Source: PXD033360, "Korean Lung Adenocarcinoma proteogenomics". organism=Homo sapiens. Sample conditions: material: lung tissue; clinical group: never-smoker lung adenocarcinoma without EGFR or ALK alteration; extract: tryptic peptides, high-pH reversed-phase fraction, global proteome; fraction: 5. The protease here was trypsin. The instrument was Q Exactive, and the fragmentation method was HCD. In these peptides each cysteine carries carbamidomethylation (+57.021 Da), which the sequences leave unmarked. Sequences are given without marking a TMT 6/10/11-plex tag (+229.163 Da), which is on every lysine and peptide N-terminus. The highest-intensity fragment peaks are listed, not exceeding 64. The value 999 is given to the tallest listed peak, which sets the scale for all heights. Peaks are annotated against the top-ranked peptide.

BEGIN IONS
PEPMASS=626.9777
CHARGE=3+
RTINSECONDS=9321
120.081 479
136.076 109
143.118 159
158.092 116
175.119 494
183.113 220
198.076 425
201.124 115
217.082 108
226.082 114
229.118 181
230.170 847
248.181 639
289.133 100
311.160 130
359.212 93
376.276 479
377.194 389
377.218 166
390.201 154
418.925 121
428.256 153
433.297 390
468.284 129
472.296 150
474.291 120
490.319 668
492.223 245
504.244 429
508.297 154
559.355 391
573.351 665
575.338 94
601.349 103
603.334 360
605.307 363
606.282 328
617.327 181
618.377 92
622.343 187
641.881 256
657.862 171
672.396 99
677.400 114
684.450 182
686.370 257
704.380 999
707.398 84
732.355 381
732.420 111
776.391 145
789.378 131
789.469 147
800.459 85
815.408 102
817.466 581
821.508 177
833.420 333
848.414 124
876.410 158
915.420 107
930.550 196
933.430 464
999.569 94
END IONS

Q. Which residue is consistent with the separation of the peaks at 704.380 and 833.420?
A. The gap amounts to 129.040; the matching residue is glutamate (E) at residue mass 129.043.

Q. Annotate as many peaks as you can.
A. 158.092 [y1-NH3], 175.119 [y1], 230.170 [intact tag], 289.133 [y2-NH3], 377.194 [y3], 390.201 [b1], 492.223 [y4], 504.244 [b2], 605.307 [y5], 617.327 [b3], 686.370 [y6-H2O], 704.380 [y6], 732.355 [b4], 789.378 [b5], 815.408 [y7-H2O], 833.420 [y7], 848.414 [a6], 876.410 [b6], 915.420 [b7-H2O], 933.430 [b7]

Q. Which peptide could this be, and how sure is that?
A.
#1 CNLDGSGLEVIDAMR (confident, 99%)

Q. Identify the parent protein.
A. Prolow-density lipoprotein receptor-related protein 1 (LRP1, Q07954), residues 1769 to 1783.

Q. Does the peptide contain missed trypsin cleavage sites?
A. Count: 0.